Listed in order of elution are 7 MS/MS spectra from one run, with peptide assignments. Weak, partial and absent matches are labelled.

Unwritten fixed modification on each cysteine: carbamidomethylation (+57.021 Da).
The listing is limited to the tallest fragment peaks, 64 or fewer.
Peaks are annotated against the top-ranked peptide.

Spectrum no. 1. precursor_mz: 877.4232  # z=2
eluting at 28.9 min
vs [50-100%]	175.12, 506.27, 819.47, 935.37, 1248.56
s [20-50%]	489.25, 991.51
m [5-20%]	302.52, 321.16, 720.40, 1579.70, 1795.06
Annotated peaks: y1 175.12, y2-NH3 321.16, y4-NH3 489.25, y4 506.27, y6 720.40, y7 819.47, b9 935.37, y9 991.51, b12 1248.56, b15 1579.70
Candidate sequences:
1. SSDSETRGDVTLPAYR: 0.90

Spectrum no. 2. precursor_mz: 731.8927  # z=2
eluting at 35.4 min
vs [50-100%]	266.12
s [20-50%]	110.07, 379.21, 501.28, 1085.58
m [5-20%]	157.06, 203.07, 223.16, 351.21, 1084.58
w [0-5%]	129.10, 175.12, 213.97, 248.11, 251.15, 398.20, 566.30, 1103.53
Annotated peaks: immonium H 110.07, y1-H2O 129.10, internal-HI-CO 223.16, b3-H2O 248.11, internal-HI 251.15, b3 266.12, a4 351.21, b4 379.21, internal-PTAQ 398.20, y4 501.28, y10 1084.58
Candidate sequences:
1. AGHIPTAQSVPWAK: 0.60
2. something else: 0.40

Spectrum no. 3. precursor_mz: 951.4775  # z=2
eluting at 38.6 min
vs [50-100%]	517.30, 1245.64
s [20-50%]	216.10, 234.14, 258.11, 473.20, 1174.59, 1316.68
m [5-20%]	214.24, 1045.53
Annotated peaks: b2 216.10, y2 234.14, internal-QE 258.11, b4 473.20, y5 517.30, y11 1174.59, y12 1245.64, y13 1316.68
Candidate sequences:
1. SQQELAAEEGITQPSVSK: 0.90

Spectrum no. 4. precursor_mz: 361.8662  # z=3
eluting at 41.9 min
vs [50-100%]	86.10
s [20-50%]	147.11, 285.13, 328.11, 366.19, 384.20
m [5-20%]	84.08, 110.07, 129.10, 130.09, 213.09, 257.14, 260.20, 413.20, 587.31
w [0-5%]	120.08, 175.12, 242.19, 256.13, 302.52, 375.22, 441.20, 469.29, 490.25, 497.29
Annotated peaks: immonium K-NH3 84.08, immonium L/I 86.10, immonium H 110.07, immonium F 120.08, y1-H2O 129.10, y1-NH3 130.09, y1 147.11, internal-PD 213.09, y2-H2O 242.19, a2 257.14, y2 260.20, b2 285.13, internal-PDD 328.11, b3-H2O 366.19, y3 375.22, b3 384.20, internal-LPDD 441.20, a4 469.29, y4 490.25, b4 497.29, y5 587.31
Candidate sequences:
1. HFVLPDDIK: 0.99

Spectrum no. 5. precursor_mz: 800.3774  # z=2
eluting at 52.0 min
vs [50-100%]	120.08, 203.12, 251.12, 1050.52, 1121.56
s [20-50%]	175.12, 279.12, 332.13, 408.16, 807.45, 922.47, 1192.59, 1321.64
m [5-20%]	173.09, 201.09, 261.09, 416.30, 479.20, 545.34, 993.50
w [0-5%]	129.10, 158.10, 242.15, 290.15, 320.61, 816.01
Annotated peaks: immonium F 120.08, y1-NH3 158.10, internal-EA-CO 173.09, y1 175.12, internal-EA 201.09, a2 251.12, internal-ME 261.09, b2 279.12, internal-MEA 332.13, b3 408.16, y3 416.30, b4 479.20, y4 545.34, y7 922.47, y8 993.50, y9 1050.52, y10 1121.56, y11 1192.59, y12 1321.64
Candidate sequences:
1. FMEAAGADFDELKR: 0.99

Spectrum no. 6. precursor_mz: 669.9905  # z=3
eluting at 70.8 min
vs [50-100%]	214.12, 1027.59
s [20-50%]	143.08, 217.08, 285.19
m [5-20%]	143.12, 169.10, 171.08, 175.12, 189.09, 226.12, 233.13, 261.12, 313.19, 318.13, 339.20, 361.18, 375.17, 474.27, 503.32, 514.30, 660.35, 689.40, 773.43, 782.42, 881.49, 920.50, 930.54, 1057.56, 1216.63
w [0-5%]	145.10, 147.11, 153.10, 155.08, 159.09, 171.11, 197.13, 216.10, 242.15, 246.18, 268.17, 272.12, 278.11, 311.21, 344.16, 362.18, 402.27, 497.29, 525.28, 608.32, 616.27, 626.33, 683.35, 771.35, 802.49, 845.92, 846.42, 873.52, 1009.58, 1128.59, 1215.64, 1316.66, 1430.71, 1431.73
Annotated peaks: immonium W 159.09, y1 175.12, a2 189.09, b2 217.08, b3 318.13, y3-NH3 344.16, y3 361.18, internal-PYN 375.17, y4 474.27, y10^2 608.32, y5 660.35, y6 773.43, y14^2 845.92, y14^2 iso1 846.42, y7 920.50, y8 1057.56, y9 1128.59, y12 1430.71
Candidate sequences:
1. TDTPYNTSAHFLWIGER: 0.99

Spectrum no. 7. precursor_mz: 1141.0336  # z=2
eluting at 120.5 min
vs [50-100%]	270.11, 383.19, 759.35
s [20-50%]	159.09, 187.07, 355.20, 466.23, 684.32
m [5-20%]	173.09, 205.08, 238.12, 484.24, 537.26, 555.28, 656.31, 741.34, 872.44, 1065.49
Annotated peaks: immonium W 159.09, y2-H2O 187.07, y2 205.08, internal-PGD 270.11, internal-LPGD 383.19, internal-PGDIT 484.24, internal-PGDITA 555.28, y8-H2O 741.34, y8 759.35, y9 872.44, b10 1065.49
Candidate sequences:
1. LYGPTEAAFDGTWLPGDITAEG: 0.60
2. something else: 0.40

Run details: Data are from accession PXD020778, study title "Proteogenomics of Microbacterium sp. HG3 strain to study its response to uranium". This one is from Microbacterium sp. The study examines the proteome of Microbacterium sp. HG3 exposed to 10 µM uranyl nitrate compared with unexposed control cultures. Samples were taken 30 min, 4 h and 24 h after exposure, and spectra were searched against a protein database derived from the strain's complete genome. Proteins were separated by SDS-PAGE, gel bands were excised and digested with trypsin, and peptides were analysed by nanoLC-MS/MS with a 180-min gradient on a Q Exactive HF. The sample: strain: HG3. The digestion used trypsin. Measured on Q Exactive HF.